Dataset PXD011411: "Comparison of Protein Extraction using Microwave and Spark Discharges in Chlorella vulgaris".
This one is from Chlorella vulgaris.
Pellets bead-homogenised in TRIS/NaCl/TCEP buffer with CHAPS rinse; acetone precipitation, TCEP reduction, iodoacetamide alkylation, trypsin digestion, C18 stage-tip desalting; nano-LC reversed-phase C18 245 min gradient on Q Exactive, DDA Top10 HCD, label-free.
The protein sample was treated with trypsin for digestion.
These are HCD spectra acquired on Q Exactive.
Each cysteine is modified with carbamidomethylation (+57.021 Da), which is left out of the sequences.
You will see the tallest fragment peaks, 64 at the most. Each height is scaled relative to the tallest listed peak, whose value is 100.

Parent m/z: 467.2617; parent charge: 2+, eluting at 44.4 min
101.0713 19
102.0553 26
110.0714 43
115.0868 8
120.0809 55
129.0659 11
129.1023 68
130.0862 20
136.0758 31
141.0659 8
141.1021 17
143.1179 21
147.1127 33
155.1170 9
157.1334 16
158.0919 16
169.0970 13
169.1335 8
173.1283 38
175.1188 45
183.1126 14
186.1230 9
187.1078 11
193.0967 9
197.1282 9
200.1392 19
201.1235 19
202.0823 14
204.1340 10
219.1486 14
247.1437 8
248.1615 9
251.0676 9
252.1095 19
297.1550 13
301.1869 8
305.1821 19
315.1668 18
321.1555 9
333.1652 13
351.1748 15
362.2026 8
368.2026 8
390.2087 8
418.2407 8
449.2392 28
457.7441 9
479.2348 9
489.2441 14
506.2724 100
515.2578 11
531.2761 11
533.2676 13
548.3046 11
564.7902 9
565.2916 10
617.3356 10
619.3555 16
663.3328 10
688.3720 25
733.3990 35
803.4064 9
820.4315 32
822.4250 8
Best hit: LSNLPAYR [very strong, 99%]
PTMs: none
Chemical formula: C42H68N12O12
Monoisotopic mass: 932.5080 Da
Share of listed intensity explained: 35%
Bonds covered: 5 of 7
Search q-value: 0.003
Protein match: Photosystem I reaction center subunit XI, chloroplastic (D9Q98_005227, A0A9D4YXF8)
Organism: Chlorella vulgaris
Measured neutral mass: 932.509 Da
Peptide ends: one end was not made by the enzyme
Peak labels:
506.2724: y4
175.1188: y1
173.1283: a2
733.3990: y6
820.4315: y7
136.0758: Y immonium
201.1235: b2
315.1668: b3
619.3555: y5
158.0919: y1-NH3
489.2441: y4-NH3
183.1126: b2-H2O
297.1550: b3-H2O
803.4064: y7-NH3
321.1555: y2-NH3